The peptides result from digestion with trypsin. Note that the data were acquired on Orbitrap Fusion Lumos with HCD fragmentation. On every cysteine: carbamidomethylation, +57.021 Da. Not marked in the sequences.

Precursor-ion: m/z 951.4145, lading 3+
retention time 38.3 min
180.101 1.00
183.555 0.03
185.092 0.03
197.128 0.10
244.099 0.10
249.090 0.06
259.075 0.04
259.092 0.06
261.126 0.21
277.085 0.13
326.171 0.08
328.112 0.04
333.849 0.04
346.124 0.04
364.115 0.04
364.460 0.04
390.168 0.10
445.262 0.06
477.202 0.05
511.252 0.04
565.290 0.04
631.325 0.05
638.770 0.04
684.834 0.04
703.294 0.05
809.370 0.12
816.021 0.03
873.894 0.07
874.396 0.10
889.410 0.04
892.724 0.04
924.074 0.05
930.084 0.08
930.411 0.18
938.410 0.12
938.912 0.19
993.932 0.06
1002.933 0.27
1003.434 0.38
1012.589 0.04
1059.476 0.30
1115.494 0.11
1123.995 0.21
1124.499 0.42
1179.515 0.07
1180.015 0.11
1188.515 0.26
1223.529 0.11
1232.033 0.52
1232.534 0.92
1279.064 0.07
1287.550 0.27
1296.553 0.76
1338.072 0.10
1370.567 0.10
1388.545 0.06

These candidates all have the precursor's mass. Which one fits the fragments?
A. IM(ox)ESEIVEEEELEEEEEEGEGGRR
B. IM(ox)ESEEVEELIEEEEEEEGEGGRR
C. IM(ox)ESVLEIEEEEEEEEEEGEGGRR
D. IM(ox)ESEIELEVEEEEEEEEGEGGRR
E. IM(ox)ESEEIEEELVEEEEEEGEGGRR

Choice E (IM(ox)ESEEIEEELVEEEEEEGEGGRR).

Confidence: almost certain, 99%
Ion assignments: 197.13 [b2-CH4SO], 249.09 [internal-M(ox)E-CO], 259.08 [internal-M(ox)E-H2O], 259.09 [internal-EE], 261.13 [b2], 277.09 [internal-M(ox)E], 326.17 [b3-CH4SO], 328.11 [internal-ESE-H2O], 346.12 [internal-ESE], 364.12 [internal-M(ox)ES], 390.17 [b3], 445.26 [y4], 477.20 [b4], 631.33 [y6], 638.77 [y11++], 703.29 [y12++], 809.37 [y14++], 873.89 [y15++], 874.40 [y15++ isotope], 889.41 [y8], 930.08 [parent-CH4SO+++], 930.41 [parent-CH4SO+++ isotope], 938.41 [y16++], 938.91 [y16++ isotope], 993.93 [y17-H2O++], 1002.93 [y17++], 1003.43 [y17++ isotope], 1059.48 [y18++], 1124.00 [y19++], 1124.50 [y19++ isotope], 1179.52 [y20-H2O++], 1180.02 [y20-H2O++ isotope], 1188.52 [y20++], 1223.53 [y21-NH3++], 1232.03 [y21++], 1232.53 [y21++ isotope], 1287.55 [y22-H2O++], 1296.55 [y22++], 1388.55 [y12-NH3]